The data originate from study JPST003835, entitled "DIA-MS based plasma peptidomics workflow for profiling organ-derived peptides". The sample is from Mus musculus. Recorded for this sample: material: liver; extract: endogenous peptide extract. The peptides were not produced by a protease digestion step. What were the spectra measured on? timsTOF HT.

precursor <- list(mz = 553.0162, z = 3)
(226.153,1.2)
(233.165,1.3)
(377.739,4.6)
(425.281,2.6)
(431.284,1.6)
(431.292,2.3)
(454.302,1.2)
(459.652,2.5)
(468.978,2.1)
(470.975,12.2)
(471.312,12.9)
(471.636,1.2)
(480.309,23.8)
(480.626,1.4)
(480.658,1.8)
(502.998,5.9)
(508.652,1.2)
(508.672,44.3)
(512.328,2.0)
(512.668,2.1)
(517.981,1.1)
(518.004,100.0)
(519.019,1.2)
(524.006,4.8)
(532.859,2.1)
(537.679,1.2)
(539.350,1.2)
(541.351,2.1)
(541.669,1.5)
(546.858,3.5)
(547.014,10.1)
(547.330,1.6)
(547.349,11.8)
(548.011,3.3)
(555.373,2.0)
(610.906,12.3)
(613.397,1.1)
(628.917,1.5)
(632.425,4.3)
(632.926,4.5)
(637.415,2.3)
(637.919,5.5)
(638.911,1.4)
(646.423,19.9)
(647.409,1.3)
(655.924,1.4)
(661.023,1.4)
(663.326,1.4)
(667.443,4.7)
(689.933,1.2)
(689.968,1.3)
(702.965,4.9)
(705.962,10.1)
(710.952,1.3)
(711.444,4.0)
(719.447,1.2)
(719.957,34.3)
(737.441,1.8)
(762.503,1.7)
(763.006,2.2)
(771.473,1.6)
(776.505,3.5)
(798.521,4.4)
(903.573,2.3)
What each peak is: 903.573 y8 | 377.739 b7(2+) | 546.858 b10(2+) | 610.906 b11(2+) | 646.423 b12(2+) | 719.957 b13(2+) | 776.505 b14(2+) | 547.330 y5-H2O | 737.441 b7-NH3 | 637.415 b12-H2O(2+) | 637.919 b12-NH3(2+) | 710.952 b13-H2O(2+) | 711.444 b13-NH3(2+) | 547.014 prec-H2O(3+) | 547.349 prec-NH3(3+)
Best hit: VARLSARPKIKAFLS (probable)
Mods: none; Precursor error: +4.1 ppm; Explained intensity: 29%; Backbone bonds with an ion: 6 of 14; Residues the ladder does not order: V1-R7, P8-I10